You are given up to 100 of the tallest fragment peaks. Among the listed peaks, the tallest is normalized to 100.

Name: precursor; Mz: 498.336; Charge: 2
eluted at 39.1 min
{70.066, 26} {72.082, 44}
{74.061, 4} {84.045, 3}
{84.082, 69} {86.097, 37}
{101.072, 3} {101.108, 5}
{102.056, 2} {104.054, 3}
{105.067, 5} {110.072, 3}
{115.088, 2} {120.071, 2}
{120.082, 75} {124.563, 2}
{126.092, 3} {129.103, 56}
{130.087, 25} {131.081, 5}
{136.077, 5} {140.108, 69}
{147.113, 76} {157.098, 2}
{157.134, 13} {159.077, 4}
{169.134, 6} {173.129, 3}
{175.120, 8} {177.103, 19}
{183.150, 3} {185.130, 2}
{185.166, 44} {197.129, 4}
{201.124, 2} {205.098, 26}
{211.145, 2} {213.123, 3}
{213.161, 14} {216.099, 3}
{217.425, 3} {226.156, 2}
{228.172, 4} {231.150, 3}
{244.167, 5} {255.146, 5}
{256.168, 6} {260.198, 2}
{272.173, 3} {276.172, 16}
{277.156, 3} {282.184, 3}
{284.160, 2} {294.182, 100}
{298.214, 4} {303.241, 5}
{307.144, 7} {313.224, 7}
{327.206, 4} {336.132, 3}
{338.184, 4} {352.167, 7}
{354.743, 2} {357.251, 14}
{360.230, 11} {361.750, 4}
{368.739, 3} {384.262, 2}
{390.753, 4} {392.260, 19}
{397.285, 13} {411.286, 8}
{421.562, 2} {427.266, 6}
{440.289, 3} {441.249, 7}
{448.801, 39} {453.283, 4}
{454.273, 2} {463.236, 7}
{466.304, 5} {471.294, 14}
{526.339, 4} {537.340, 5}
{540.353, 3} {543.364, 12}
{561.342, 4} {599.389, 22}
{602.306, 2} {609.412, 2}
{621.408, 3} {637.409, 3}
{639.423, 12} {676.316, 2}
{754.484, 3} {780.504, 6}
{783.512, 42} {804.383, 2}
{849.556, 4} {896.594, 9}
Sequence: VLK[Propionyl]KNPLK
Reliability: highly likely
Alternatives: -
Molecular formula: C47H86N12O11
Calculated monoisotopic mass: 994.6539 Da
Intensity explained: 53%
Bonds covered: 7 of 7
From protein: Large ribosomal subunit protein uL4 (RPL4, P36578)
Location: 313-320
Protein's organism: Homo sapiens
Precursor neutral mass: 994.657 Da
Order not fixed by the main ion series: none
Fragment assignments: 70.066: P immonium | 72.082: V immonium | 84.082: K-NH3 immonium | 86.097: L/I immonium | 101.108: K immonium | 129.103: y1-H2O | 130.087: y1-NH3 | 147.113: y1 | 183.150: PL-CO internal | 185.166: a2 | 211.145: PL internal | 213.161: b2 | 260.198: y2 | 298.214: LK[Propionyl] internal | 313.224: K[Propionyl]K internal | 357.251: y3 | 360.230: b6-NH3++ | 368.739: b6++ | 392.260: y6++ | 397.285: b3 | 427.266: K[Propionyl]KN internal | 440.289: y7-NH3++ | 448.801: y7++ | 453.283: y4-H2O | 471.294: y4 | 540.353: LK[Propionyl]KN internal | 599.389: y5 | 621.408: b5-H2O | 639.423: b5 | 783.512: y6 | 849.556: b7 | 896.594: y7

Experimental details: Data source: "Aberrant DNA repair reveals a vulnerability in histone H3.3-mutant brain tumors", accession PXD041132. The biological material was derived from Homo sapiens. Conditions of this sample: strain: U2OS; material: cells (histone gel bands from total extract). Proteolysis was carried out with trypsin. Mass spectrometer: Q Exactive HF. Fragmentation method: HCD.